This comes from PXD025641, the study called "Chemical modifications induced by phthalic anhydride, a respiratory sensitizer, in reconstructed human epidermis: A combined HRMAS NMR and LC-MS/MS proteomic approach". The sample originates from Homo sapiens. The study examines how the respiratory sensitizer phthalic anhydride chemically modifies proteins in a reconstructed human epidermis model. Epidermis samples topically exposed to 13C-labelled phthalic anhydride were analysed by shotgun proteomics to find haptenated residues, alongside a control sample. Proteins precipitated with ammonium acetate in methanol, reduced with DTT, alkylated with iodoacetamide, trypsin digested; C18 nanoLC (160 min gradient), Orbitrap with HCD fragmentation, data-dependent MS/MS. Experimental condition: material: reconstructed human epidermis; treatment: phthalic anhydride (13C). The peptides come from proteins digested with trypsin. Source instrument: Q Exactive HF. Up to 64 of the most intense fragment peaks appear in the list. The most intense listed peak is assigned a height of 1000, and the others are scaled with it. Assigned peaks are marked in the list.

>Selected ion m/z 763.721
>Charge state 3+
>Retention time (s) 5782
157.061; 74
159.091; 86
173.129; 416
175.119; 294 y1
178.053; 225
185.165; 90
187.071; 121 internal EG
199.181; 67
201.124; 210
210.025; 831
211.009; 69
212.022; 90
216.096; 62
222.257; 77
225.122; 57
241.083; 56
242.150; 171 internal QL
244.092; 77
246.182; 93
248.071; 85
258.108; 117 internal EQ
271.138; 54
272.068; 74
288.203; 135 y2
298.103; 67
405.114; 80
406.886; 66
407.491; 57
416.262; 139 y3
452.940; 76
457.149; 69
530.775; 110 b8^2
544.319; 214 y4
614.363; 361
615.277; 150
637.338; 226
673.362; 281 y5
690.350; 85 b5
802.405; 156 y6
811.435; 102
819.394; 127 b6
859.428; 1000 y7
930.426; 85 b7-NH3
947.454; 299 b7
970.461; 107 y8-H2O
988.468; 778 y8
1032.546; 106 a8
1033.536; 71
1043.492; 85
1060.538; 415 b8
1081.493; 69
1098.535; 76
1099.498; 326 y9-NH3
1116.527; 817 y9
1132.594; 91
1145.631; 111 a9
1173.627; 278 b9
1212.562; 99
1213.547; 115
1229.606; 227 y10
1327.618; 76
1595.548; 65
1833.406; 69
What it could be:
1. KFREEEQLLQEGEEQQLR: firm, 99%
Mods: none
Chemical formula: C97H157N29O35
From protein: Trichohyalin (TCHH, Q07283)
Precursor neutral mass: 2288.141 Da